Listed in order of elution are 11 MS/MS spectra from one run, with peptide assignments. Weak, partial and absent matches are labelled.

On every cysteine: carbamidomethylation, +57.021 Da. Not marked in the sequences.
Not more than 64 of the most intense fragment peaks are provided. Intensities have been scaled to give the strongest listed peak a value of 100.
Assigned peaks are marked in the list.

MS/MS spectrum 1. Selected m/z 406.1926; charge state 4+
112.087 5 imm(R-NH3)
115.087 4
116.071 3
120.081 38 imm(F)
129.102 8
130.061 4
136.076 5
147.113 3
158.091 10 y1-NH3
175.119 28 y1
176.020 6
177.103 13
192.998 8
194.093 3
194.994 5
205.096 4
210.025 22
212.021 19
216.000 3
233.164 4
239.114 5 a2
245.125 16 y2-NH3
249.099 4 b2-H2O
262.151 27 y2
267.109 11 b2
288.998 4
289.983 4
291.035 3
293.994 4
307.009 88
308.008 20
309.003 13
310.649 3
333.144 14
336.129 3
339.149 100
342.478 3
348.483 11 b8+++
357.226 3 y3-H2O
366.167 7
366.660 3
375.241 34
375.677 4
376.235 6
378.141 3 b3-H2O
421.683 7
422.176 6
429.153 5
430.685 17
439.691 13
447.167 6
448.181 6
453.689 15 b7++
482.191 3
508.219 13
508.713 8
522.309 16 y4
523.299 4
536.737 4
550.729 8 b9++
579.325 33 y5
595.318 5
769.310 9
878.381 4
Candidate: HEERQD(-h2o)EHGFISR
Estimated confidence: 30%
Next best: HEE(-h2o)RQDEHGFISR [30%]; HEERQDE(-h2o)HGFISR [15%]; HE(-h2o)ERQDEHGFISR [15%]
The site of the modification is ambiguous.

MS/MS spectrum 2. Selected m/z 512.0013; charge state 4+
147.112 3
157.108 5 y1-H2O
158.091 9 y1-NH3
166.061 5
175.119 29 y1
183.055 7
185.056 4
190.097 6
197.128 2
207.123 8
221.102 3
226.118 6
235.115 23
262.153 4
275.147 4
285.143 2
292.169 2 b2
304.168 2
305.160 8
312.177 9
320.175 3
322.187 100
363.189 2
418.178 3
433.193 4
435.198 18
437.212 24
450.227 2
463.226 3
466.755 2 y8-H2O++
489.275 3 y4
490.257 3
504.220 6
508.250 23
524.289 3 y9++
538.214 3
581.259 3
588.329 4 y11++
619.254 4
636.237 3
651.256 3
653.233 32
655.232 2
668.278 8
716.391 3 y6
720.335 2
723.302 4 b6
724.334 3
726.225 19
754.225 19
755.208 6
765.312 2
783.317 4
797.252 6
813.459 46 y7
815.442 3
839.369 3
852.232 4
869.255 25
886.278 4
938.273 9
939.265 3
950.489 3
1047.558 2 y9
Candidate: YKDNSDFGAPHPQVQSVR
Estimated confidence: 80%

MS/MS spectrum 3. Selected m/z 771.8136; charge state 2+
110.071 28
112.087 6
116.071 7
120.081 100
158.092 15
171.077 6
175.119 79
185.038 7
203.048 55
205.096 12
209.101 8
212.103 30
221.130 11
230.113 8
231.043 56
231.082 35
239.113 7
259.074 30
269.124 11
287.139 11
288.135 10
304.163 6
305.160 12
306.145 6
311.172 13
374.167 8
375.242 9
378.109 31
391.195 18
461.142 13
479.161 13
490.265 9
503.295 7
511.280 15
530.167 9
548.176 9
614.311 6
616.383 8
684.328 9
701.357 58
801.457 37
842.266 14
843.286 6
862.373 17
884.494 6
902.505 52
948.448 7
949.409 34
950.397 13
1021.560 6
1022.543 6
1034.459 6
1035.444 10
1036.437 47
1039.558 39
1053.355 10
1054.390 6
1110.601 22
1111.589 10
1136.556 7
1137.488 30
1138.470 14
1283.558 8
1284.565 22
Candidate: no confident match

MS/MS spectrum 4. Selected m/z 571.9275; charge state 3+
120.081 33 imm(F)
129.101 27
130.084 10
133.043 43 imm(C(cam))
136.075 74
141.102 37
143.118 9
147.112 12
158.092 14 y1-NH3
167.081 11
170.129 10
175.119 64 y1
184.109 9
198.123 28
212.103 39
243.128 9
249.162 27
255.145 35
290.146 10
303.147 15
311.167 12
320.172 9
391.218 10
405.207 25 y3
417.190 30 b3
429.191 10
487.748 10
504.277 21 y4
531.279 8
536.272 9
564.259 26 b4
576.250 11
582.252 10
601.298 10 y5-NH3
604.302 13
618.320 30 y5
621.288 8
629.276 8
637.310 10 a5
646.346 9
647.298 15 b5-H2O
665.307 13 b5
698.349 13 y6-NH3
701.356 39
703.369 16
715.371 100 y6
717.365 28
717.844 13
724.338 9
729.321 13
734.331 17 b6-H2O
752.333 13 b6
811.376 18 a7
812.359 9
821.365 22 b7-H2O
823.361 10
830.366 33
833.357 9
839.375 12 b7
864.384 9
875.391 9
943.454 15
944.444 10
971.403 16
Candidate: RMEFTSSCPNVSE(me)R
Estimated confidence: 90%

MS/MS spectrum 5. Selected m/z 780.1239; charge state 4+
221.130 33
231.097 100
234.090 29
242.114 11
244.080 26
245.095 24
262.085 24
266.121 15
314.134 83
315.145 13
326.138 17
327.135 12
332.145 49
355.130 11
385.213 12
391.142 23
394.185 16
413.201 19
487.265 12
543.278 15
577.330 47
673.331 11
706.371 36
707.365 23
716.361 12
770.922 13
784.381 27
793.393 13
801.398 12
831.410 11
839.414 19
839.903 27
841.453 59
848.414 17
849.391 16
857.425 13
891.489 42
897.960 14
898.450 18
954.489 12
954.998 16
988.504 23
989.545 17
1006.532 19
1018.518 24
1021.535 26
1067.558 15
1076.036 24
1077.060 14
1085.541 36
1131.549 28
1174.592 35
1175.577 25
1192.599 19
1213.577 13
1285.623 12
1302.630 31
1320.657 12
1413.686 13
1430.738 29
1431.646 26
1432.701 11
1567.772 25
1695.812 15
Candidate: unassigned

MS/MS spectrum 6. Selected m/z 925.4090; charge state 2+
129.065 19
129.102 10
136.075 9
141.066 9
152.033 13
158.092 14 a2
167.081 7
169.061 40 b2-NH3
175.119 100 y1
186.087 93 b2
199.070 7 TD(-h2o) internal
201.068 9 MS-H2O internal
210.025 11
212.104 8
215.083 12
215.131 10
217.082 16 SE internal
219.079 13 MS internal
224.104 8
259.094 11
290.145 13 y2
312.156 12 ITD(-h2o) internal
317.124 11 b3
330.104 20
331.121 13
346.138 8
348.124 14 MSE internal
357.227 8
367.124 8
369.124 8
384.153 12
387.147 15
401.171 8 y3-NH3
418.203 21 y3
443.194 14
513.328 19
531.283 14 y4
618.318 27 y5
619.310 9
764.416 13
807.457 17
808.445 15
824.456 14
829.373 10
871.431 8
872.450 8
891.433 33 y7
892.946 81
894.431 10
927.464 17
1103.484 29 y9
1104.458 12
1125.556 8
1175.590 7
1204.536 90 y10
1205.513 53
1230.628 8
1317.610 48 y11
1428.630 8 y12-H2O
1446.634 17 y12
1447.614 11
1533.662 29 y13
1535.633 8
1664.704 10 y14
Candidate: GQMSEITD(-h2o)DCLSLQDR
Estimated confidence: 45%
Next best: GQMSEITDD(-h2o)CLSLQDR [45%]
The site of the modification is ambiguous.

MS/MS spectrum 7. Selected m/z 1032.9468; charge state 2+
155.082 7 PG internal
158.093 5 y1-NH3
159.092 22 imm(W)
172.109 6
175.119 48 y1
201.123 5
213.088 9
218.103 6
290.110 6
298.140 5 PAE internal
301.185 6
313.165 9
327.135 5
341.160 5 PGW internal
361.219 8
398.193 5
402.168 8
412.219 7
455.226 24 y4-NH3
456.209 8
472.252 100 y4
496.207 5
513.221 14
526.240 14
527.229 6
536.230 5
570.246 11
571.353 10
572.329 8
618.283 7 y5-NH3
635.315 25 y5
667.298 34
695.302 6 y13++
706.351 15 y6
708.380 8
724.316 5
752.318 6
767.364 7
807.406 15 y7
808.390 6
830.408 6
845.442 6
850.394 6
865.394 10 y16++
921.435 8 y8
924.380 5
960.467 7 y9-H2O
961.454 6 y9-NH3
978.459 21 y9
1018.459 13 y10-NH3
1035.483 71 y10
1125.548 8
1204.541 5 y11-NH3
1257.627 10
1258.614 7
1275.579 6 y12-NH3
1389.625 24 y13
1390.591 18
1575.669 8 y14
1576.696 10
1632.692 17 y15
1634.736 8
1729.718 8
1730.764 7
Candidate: GDYPGWD(-h2o)AWGGNTAYPAER
Estimated confidence: 90%

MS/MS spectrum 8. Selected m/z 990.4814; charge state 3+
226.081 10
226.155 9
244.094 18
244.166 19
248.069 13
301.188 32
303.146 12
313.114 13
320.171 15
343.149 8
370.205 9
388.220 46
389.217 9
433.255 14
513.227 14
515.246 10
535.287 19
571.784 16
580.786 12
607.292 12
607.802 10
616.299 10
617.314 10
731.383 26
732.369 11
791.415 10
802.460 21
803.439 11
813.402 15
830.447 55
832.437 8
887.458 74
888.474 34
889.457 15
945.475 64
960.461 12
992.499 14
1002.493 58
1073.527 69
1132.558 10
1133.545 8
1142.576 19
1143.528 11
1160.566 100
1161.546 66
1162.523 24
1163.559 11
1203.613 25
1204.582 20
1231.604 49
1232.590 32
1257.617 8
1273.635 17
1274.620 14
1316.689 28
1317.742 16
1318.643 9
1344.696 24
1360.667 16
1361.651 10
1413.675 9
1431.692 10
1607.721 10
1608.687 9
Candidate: no reliable match

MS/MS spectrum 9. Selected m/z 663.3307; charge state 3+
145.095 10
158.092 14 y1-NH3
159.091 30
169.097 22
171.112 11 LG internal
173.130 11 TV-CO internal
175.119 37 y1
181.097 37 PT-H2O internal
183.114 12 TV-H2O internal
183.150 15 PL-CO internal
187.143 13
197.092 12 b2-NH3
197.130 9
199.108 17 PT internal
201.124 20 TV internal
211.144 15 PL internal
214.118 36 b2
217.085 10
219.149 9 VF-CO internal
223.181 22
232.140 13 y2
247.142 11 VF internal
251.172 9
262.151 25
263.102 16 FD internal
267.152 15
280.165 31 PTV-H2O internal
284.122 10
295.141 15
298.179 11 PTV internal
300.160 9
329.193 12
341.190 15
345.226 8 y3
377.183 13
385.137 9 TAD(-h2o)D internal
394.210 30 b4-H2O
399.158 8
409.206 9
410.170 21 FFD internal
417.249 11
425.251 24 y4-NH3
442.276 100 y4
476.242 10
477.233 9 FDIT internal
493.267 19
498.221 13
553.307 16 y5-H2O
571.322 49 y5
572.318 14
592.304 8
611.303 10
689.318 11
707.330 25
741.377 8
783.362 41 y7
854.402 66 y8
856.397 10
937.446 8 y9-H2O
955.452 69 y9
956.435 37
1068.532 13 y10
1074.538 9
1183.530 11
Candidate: VNPTVFFDITAD(-h2o)DEPLGR
Estimated confidence: 40%
Next best: VNPTVFFDITADD(-h2o)EPLGR [40%]
The site of the modification is ambiguous.

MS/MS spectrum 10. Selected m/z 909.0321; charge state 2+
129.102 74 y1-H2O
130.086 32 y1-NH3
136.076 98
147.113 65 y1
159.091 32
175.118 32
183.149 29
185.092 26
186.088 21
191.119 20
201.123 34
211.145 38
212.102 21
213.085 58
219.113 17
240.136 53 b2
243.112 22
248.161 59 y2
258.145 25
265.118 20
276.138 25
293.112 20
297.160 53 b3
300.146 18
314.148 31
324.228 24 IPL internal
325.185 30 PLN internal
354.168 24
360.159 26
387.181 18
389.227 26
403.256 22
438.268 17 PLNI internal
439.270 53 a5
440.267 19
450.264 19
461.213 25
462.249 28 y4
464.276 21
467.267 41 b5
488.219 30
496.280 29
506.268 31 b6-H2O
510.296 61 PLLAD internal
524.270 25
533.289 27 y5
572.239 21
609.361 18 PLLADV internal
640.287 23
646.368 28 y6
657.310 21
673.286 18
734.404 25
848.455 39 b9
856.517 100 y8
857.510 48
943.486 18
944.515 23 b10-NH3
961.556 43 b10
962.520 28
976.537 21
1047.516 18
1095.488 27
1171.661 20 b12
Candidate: KE(-h2o)GGLGPLNIPLLADVTK
Estimated confidence: 55%

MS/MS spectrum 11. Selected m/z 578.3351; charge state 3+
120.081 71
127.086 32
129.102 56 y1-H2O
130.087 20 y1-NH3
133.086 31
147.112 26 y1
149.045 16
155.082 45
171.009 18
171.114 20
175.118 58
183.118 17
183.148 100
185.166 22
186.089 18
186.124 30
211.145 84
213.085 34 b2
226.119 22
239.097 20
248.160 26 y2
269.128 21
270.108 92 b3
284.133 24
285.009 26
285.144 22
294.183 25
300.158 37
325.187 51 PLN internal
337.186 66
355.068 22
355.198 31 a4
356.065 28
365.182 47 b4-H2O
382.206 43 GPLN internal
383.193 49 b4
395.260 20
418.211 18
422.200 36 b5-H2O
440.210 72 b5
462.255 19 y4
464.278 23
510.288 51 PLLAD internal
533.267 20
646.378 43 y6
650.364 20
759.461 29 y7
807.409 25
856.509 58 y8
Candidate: (+26)-EGGLGPLNIPLLADVTK
Estimated confidence: 90%

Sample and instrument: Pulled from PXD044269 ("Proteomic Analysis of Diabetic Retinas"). The origin of the sample is Mus musculus. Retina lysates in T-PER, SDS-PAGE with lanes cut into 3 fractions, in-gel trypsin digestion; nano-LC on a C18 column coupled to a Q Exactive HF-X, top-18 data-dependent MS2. Experimental condition: strain: C57BL/6J; material: retina; extract: global proteome (no glycan enrichment). The digest was prepared with trypsin. Precursor fragmentation: HCD.